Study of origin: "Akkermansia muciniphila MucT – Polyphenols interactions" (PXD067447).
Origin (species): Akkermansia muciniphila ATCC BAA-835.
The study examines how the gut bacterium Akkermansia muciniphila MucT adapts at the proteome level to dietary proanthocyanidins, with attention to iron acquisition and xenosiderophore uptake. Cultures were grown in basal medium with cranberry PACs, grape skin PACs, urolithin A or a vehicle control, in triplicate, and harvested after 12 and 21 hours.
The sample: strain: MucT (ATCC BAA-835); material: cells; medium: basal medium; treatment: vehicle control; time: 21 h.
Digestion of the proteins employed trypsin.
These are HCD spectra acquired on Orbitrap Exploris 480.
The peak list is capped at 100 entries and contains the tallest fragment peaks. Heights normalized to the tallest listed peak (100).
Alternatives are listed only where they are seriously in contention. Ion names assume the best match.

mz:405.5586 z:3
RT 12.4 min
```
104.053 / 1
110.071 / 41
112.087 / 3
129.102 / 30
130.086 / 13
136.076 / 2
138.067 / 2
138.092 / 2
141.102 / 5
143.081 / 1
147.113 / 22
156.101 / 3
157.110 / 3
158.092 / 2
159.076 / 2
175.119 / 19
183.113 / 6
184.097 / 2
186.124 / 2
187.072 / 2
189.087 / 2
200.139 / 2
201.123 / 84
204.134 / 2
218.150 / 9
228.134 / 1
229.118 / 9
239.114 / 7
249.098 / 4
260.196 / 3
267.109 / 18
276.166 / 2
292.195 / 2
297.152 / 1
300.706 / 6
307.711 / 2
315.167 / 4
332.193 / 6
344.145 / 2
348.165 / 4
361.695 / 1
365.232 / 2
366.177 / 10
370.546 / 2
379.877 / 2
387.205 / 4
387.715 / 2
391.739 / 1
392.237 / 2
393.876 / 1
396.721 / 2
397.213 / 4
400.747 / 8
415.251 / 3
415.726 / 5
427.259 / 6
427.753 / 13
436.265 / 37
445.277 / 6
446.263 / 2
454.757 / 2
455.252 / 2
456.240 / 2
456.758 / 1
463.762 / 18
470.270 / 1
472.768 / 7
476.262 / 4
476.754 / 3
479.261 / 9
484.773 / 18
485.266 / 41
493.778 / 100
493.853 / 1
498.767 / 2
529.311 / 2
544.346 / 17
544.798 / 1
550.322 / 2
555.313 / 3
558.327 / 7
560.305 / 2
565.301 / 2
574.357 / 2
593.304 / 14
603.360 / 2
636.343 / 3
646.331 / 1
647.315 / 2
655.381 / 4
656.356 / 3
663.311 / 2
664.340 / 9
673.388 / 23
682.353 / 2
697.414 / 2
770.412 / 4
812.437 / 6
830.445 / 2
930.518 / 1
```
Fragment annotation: y1 = 175.119, y4 2+ = 300.706, y5 2+ = 365.232, y6 2+ = 400.747, y7 2+ = 436.265, y8 2+ = 493.778, y9 2+ = 550.322, b2 = 229.118, b3 = 344.145, y1-H2O = 157.110, y1-NH3 = 158.092, y4-NH3 2+ = 292.195, y6-H2O 2+ = 391.739, y6-NH3 2+ = 392.237, y7-H2O 2+ = 427.259, y7-NH3 2+ = 427.753, y8-H2O 2+ = 484.773, y8-NH3 2+ = 485.266, a2 = 201.123, AA internal = 143.081, DA-CO internal = 159.076, DA internal = 187.072, AEIR internal = 470.270, imm. R-NH3 = 112.087
Best candidate: DLDAAEIRRR 0.99
Calculated monoisotopic mass: 1213.6527 Da; Precursor error: +1.0 ppm; Protein match: Isoleucine--tRNA ligase (ileS, B2UM84); Location: 118-127; Species: Akkermansia muciniphila; Precursor neutral mass: 1213.654 Da; Residues the ladder does not order: I7-R9